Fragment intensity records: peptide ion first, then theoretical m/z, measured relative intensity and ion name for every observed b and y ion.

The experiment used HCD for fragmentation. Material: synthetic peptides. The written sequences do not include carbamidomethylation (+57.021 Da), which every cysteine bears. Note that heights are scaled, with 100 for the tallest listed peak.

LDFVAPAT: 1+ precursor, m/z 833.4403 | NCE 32
• 643.345 Th, 1 [b6]
• 546.292 Th, 6 [b5]
• 475.255 Th, 13 [b4]
• 376.187 Th, 73 [b3]
• 359.193 Th, 33 [y4]
• 288.155 Th, 100 [y3]
• 229.118 Th, 18 [b2]
• 191.103 Th, 7 [y2]

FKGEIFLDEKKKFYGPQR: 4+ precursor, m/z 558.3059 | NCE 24
• 950.498 Th, 3 [b8]
• 884.991 Th, 3 [y14 2+]
• 828.449 Th, 6 [y13 2+]
• 767.383 Th, 3 [y6]
• 754.915 Th, 9 [y12 2+]
• 698.373 Th, 19 [y11 2+]
• 695.049 Th, 13 [y17 3+]
• 686.035 Th, 1 [b17 3+]
• 668.369 Th, 4 [b11 2+]
• 652.351 Th, 100 [y16 3+]
• 640.859 Th, 4 [y10 2+]
• 633.344 Th, 3 [y15 3+]
• 620.315 Th, 4 [y5]
• 610.998 Th, 4 [b15 3+]
• 591.991 Th, 4 [b14 3+]
• 590.330 Th, 9 [y14 3+]
• 576.338 Th, 5 [y9 2+]
• 575.319 Th, 5 [b5]
• 552.635 Th, 15 [y13 3+]
• 540.274 Th, 3 [b9 2+]
• 537.636 Th, 4 [b13 3+]
• 512.290 Th, 3 [y8 2+]
• 503.612 Th, 5 [y12 3+]
• 488.613 Th, 2 [b12 3+]
• 465.917 Th, 3 [y11 3+]
• 457.252 Th, 7 [y4]
• 448.243 Th, 2 [y7 2+]
• 427.575 Th, 12 [y10 3+]
• 400.230 Th, 3 [y3]
• 384.561 Th, 2 [y9 3+]
• 384.195 Th, 1 [y6 2+]
• 276.171 Th, 13 [b2]
• 200.619 Th, 1 [y3 2+]
• 175.119 Th, 3 [y1]

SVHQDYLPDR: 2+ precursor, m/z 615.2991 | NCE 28
• 1055.479 Th, 3 [b9]
• 1043.490 Th, 8 [y8]
• 906.432 Th, 40 [y7]
• 843.400 Th, 5 [b7]
• 778.373 Th, 22 [y6]
• 730.315 Th, 4 [b6]
• 663.346 Th, 14 [y5]
• 571.783 Th, 4 [y9 2+]
• 567.252 Th, 5 [b5]
• 522.249 Th, 100 [y8 2+]
• 500.283 Th, 5 [y4]
• 452.225 Th, 6 [b4]
• 387.199 Th, 15 [y3]
• 324.167 Th, 22 [b3]
• 175.119 Th, 14 [y1]

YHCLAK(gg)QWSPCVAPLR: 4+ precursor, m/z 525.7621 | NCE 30
• 1288.589 Th, 4 [b9]
• 1201.557 Th, 3 [b8]
• 1015.478 Th, 5 [b7]
• 899.477 Th, 4 [y8]
• 887.419 Th, 3 [b6]
• 822.874 Th, 7 [b12 2+]
• 812.445 Th, 14 [y7]
• 773.340 Th, 23 [b11 2+]
• 715.392 Th, 14 [y6]
• 693.325 Th, 9 [b10 2+]
• 645.281 Th, 32 [b5]
• 644.798 Th, 27 [b9 2+]
• 601.282 Th, 7 [b8 2+]
• 574.244 Th, 12 [b4]
• 555.361 Th, 39 [y5]
• 508.243 Th, 7 [b7 2+]
• 461.160 Th, 9 [b3]
• 456.293 Th, 64 [y4]
• 450.242 Th, 3 [y8 2+]
• 444.213 Th, 5 [b6 2+]
• 406.726 Th, 22 [y7 2+]
• 385.256 Th, 100 [y3]
• 301.130 Th, 19 [b2]
• 288.203 Th, 6 [y2]
• 228.650 Th, 4 [y4 2+]
• 193.132 Th, 12 [y3 2+]
• 175.119 Th, 19 [y1]